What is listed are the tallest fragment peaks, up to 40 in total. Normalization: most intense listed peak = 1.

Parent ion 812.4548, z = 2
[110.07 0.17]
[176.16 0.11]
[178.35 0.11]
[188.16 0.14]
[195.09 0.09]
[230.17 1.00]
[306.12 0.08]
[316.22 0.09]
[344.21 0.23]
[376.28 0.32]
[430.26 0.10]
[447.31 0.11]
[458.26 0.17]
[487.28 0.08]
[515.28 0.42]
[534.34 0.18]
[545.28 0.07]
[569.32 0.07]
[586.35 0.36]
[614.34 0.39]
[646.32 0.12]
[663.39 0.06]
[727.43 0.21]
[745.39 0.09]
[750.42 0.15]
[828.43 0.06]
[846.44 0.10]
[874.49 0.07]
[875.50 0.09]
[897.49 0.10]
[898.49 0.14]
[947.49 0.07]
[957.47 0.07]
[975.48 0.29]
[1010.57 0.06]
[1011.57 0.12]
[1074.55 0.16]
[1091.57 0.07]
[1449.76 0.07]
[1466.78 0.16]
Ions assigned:
230.17 → intact tag
515.28 → b3
614.34 → b4
586.35 → a4
376.28 → y1
344.21 → b1
727.43 → b5
534.34 → y3
458.26 → b2
750.42 → y5
447.31 → y2
897.49 → y6
430.26 → a2
316.22 → a1
487.28 → a3
874.49 → b6
1010.57 → y7
663.39 → y4
Ranking:
1) (+229.16)-NNGVLFSESAK(+229.16)	99%
Chemical formula: C66[13C]8H120N16[15N]2O22
Theoretical neutral mass: 1622.9034 Da
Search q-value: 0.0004
Neutral mass: 1622.895 Da
Termini: one end was not made by the enzyme
Residues whose order the peaks leave open: none

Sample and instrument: Species in the dataset: Homo sapiens and Mus musculus. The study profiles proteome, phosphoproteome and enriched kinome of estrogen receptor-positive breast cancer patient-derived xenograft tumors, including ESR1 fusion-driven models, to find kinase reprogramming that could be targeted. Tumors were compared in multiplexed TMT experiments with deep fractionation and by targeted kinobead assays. Conditions of this sample: material: patient-derived xenograft tumor; clinical group: ER-positive breast cancer; fraction: 04. enzyme=trypsin. For these measurements the instrument was LTQ Orbitrap and fragmentation was done by HCD.